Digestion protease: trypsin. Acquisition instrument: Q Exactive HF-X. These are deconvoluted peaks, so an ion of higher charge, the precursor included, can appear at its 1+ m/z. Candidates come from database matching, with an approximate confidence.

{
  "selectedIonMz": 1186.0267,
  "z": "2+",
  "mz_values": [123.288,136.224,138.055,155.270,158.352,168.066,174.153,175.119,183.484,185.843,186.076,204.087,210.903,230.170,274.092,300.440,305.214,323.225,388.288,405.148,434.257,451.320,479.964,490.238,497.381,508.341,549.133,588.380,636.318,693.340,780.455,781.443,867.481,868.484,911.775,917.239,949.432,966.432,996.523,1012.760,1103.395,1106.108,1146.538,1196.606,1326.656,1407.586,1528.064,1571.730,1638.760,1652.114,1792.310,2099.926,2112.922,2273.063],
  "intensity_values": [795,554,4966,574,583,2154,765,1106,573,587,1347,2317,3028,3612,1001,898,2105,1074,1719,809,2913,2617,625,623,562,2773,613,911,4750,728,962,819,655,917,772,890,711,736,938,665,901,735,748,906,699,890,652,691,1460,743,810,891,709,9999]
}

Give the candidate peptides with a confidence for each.
1) [TMTpro]-ESDGAS[Phospho]DEAEESGSQGK[TMTpro] (confidence 0.99)

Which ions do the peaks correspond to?
451.320 → y1
508.341 → y2
780.455 → y5
867.481 → y6
996.523 → y7
1196.606 → y9
434.257 → b1
636.318 → b3
693.340 → b4
305.214 → tag ion